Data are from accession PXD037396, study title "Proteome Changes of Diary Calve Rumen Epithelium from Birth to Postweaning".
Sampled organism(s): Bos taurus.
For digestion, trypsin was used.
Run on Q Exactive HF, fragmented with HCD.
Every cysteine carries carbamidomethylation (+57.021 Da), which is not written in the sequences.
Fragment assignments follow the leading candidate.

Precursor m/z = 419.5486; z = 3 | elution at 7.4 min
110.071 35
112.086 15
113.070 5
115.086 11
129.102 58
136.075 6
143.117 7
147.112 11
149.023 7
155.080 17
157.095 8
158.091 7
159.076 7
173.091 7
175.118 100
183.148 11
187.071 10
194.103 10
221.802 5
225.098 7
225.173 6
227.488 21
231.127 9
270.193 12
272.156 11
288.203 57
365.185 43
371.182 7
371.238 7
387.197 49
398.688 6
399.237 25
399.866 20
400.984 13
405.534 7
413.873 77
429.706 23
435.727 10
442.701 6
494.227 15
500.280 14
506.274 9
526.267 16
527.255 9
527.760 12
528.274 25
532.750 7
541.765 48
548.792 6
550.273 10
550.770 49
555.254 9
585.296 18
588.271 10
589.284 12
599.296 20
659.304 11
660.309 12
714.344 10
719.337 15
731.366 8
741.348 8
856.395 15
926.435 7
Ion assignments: 175.118 y(1) +R, 387.197 y(3) +PD, 194.103 y(3)²⁺, 272.156 y(4)²⁺ +R, 365.185 y(6)²⁺ +GE, 429.706 y(7)²⁺ +E, 494.227 y(8)²⁺ +E, 550.770 y(9)²⁺ +I, 270.193 b(2) +RI, 399.237 b(3) +E, 528.274 b(4) +E, 585.296 b(5) +G, 714.344 b(6) +E, 435.727 b(7)²⁺ +R, 541.765 b(9)²⁺ +PD, 158.091 y(1)-NH3, 526.267 y(4)-NH3, 371.238 a(3), 500.280 a(4), 413.873 parent-NH3³⁺, 159.076 internal-EG-CO, 187.071 internal-EG, 112.086 imm R-NH3
Likeliest peptide: RIEEGERPDR, probability 0.99
Calculated mass: 1255.6269 Da
Precursor error: -2.3 ppm
Bonds covered: 8 of 9
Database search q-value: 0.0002
Taxon: Bos taurus
Observed mass: 1255.624 Da
Residues the ladder does not order: P8-D9